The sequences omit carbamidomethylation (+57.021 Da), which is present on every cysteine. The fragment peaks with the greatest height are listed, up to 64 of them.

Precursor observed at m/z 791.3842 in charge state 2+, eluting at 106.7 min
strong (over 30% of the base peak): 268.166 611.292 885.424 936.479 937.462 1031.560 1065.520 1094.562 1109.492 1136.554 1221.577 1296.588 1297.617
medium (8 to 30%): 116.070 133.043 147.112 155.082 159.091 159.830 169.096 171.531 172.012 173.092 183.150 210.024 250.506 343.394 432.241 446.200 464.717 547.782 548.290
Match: ATLCAEYNNLDAVK
Confidence: 0.99
Not ruled out: -
Chemical formula: C67H108N18O24S
Backbone bonds with an ion: 7 of 13
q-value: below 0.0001
Neutral mass: 1580.754 Da
Order not fixed by the main ion series: A1-T2, Y7-L10, D11-V13
Interpreted peaks: 133.043 is imm. C(cam), 147.112 is y1+, 155.082 is b2-H2O+, 173.092 is b2+, 268.166 is b3-H2O+, 432.241 is y4+, 936.479 is y8+, 1065.520 is y9+, 1136.554 is y10+, 1296.588 is y11+

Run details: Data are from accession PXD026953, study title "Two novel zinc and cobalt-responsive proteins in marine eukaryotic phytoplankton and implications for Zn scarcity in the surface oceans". Digestion: trypsin. Analysis was carried out on Q Exactive.